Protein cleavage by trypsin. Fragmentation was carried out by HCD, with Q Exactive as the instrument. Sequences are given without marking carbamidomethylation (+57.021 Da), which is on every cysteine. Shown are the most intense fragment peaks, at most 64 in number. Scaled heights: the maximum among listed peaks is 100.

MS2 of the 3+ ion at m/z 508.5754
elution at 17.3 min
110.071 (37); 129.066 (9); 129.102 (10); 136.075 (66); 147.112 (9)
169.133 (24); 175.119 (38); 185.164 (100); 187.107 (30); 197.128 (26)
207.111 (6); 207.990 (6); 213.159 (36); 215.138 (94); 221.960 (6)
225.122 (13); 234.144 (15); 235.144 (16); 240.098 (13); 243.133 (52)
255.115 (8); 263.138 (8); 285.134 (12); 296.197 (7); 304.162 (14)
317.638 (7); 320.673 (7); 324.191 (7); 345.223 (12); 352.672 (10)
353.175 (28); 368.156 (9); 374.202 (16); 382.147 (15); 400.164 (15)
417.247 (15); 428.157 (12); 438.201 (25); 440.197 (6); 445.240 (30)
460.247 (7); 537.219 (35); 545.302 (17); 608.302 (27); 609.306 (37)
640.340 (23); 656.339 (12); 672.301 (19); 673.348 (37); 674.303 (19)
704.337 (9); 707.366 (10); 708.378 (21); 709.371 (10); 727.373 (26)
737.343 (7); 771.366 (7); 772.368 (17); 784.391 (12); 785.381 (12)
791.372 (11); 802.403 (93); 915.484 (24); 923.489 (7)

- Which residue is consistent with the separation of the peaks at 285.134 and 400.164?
  Delta = 115.030; match: aspartate (D) (residue mass 115.027).

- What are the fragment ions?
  [(110.071, "imm(H)"), (175.119, "y1"), (285.134, "b2"), (317.638, "b5^2"), (320.673, "y6-64^2"), (345.223, "y3"), (352.672, "y6^2"), (382.147, "b3-18"), (400.164, "b3"), (460.247, "y4"), (537.219, "b4"), (640.340, "y6-64"), (704.337, "y6"), (727.373, "y7-64"), (791.372, "y7"), (923.489, "y9-64")]

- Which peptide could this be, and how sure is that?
  1. HFDHPVSPM[+15.9949]DVAR (confidence 0.99)

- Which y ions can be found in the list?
  y1, y3, y4, y6 and y7.

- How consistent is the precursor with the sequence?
  Since the calculated m/z is 508.5735, the error works out to +3.7 ppm.

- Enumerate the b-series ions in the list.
  b2, b3, b4 and b5.

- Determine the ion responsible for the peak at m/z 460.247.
  The peak at m/z 460.247 is the ion y4, which here means the last 4 residues (DVAR), charge 1+.